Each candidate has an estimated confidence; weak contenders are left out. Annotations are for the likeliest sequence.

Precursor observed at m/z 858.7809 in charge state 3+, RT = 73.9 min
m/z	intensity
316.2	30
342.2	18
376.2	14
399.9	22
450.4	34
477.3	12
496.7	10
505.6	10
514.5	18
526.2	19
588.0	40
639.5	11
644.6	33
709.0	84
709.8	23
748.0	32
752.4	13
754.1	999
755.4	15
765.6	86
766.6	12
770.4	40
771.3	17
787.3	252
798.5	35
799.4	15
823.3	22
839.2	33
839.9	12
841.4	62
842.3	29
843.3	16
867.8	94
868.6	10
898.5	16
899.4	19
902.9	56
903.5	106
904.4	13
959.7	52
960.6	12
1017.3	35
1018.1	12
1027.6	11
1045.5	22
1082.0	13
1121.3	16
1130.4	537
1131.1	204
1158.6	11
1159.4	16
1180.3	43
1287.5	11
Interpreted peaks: y5 (798.5) | y5 2+ (399.9) | y6 2+ +T (450.4) | y8 2+ +FQ (588.0) | y10 2+ +EL (709.0) | y12 2+ +FI (839.2) | y13 2+ +G (867.8) | y14 2+ +A (902.9) | y15 2+ +L (959.7) | y16 2+ +D (1017.3) | y18 2+ +PE (1130.4) | y18 3+ (754.1) | b3 +SEV (316.2) | b7 (770.4) | b8 +A (841.4) | b10 +GF (1045.5) | b11 +I (1158.6) | b8-H2O (823.3) | y11 2+ or b14-H2O 2+ (765.6) | b7 iso1 (771.3) | y5 iso1 (799.4) | b8 iso1 (842.3)
Suggested sequence: SEVPEDLAGFIELFQTPSHTK[TMT6plex]
Confidence: near certain, 99%
Elemental formula: C114[13C]4H181N26[15N]O37
Theoretical neutral mass: 2573.3216 Da
Precursor mass error: -0.3 ppm
Matched intensity: 70%
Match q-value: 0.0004
From protein: Proliferation marker protein Ki-67 (MKI67, P46013)
Location: 1704-1724
Organism: Homo sapiens
Precursor neutral mass: 2573.321 Da
Stretches of unproven order: S1-V3, P4-E5, E12-L13, F14-Q15, P17-K21

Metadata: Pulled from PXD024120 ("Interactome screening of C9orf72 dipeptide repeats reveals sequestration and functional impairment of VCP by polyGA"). Species sampled: Homo sapiens. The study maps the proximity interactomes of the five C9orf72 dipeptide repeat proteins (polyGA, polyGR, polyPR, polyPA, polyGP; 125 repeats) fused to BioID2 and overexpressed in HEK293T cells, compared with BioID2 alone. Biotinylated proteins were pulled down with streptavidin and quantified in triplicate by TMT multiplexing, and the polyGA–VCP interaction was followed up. Conditions of this sample: strain: HEK293T; material: cells; extract: streptavidin pull-down of biotinylated proteins; mixed conditions: BioID2 alone, BioID2-polyGP, -polyGA, -polyPA, -polyGR, -polyPR, pools. The digesting enzyme was trypsin. Measured on Orbitrap Fusion Lumos (CID). Expect fragment mass errors of up to 0.5 m/z.